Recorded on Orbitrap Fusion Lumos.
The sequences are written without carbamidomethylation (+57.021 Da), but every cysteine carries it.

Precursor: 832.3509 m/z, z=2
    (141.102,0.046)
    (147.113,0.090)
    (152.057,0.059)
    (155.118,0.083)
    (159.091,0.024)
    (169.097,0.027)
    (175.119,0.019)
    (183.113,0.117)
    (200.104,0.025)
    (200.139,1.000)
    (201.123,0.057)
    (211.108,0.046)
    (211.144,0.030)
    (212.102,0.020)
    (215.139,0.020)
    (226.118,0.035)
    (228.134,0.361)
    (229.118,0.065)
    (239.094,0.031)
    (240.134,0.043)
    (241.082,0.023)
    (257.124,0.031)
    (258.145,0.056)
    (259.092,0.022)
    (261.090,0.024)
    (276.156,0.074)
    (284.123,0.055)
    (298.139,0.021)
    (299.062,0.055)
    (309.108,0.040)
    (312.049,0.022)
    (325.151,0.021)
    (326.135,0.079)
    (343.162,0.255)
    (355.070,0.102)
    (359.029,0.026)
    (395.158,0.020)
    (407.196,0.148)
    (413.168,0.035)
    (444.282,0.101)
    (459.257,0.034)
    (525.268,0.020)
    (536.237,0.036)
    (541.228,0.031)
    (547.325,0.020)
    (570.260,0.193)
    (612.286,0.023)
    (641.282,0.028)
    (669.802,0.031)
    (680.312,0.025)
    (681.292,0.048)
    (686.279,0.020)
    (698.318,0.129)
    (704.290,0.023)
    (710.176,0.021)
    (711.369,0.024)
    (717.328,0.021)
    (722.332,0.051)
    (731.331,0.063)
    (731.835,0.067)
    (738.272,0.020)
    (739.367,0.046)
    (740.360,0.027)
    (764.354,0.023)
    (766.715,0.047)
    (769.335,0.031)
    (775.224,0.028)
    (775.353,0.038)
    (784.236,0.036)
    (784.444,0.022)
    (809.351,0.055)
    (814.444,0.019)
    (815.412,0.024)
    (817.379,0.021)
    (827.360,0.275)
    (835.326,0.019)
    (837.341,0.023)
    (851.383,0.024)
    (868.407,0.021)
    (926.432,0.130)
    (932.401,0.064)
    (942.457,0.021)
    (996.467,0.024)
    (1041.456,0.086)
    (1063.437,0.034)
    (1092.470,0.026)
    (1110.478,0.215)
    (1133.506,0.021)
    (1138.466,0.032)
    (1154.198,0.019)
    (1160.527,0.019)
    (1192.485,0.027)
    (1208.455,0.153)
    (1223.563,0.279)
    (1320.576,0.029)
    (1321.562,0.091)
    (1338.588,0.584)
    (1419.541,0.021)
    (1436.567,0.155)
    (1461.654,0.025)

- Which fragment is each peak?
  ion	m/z
a2	200.14
y11-H3PO4	1338.59
b2	228.13
y10-H3PO4	1223.56
y6	827.36
b3	343.16
y9-H3PO4	1110.48
y4	570.26
y11	1436.57
y9	1208.46
y3	407.20
y7	926.43
y5	698.32
y1	147.11
y8	1041.46
b3-NH3	326.14
y2	276.16
internal ID	229.12
internal ID-CO	201.12
y2-H2O	258.15
y6-H2O	809.35
y5-NH3	681.29
b7-H3PO4	739.37
b2-NH3	211.11
y11-H3PO4++	669.80
b7-H3PO4 13C	740.36
y5-H2O	680.31
internal ME	261.09
b9-H3PO4	996.47
y10-H3PO4++	612.29
b7	837.34
b8-H3PO4	868.41
y11-NH3	1419.54
b3-H2O	325.15
b5-H3PO4	525.27
b6	738.27

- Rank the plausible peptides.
  NIDLS(ph)DVEQYMEK (99%)

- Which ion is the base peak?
  It is a2 at m/z 200.139: the first 2 residues (NI), charge 1+, minus CO.

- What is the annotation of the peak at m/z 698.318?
  The identity of the m/z 698.318 peak is y5: the last 5 residues (QYMEK), charge 1+.